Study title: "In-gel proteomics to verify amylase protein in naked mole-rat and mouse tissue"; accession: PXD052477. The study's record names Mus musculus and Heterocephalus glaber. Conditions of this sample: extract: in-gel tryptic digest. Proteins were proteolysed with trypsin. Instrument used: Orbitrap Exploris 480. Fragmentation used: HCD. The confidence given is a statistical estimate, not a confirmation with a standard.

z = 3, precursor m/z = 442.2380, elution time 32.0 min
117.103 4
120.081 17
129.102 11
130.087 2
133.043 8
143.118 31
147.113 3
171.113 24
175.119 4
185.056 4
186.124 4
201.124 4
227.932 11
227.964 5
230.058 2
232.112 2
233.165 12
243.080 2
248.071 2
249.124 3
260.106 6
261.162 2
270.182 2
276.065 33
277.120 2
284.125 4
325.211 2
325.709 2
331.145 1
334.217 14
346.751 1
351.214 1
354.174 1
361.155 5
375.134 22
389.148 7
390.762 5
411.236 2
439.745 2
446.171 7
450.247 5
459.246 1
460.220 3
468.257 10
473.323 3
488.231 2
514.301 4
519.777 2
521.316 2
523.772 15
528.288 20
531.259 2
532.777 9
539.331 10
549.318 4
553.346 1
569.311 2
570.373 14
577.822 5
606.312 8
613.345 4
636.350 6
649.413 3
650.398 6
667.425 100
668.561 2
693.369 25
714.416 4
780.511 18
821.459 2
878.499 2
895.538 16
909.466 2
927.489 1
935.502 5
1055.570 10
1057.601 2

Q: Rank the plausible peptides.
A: LFEGGKGSVFQR
Certainty: almost certain
Could also be: none found

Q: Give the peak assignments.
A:
ion	m/z
y1	175.119
y3	450.247
y4	549.318
y5	636.350
y6	693.369
y7	821.459
y7^2	411.236
y8	878.499
y8^2	439.745
y9	935.502
y9^2	468.257
y10^2	532.777
y11^2	606.312
b2	261.162
y9-18^2	459.246
y10-18^2	523.772
a2	233.165
Imm-F	120.081
Looks chimeric with: VAVC(cam)DIPPRGLK (3+, m/z 442.25): y1 147.113, b2 171.113, b3 270.182, y4 473.323, y5 570.373, y6 667.425, y7 780.511, y8 895.538, y9 1055.570